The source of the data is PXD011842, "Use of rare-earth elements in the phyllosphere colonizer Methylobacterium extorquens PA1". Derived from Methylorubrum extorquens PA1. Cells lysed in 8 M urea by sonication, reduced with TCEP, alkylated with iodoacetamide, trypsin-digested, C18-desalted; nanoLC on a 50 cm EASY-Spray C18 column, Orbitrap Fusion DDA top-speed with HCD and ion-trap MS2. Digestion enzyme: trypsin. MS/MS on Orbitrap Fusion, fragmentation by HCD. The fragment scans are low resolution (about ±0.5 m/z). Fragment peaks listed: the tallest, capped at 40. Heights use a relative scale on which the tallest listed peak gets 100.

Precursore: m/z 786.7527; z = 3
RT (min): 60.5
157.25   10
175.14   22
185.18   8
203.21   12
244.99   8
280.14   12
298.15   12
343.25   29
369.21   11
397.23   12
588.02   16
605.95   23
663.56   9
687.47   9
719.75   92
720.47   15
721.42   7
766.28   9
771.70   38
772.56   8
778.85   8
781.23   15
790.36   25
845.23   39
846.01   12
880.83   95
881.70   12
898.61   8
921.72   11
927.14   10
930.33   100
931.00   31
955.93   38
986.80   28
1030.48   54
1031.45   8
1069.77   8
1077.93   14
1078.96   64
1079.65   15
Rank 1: TTPSIVAFTDDGERLVGQPAKR
Match probability: 0.99
PTMs: none; Backbone bonds with an ion: 9 of 21; From protein: Chaperone protein DnaK (dnaK, A9W6R7); Position in protein: 35-56; Organism: Methylorubrum extorquens; Observed mass: 2357.236 Da; Order not fixed by the main ion series: V6-A7, T9-D10, G12-K21
Peak labels:
175.14: y1
605.95: y11++
663.56: y12++
771.70: y14++
845.23: y15++
930.33: y17++
986.80: y18++
1030.48: y19++
1078.96: y20++
719.75: y20+++
203.21: b2
157.25: y1-H2O
1069.77: y20-H2O++
185.18: b2-H2O
369.21: b4-H2O
880.83: y16++ or b17++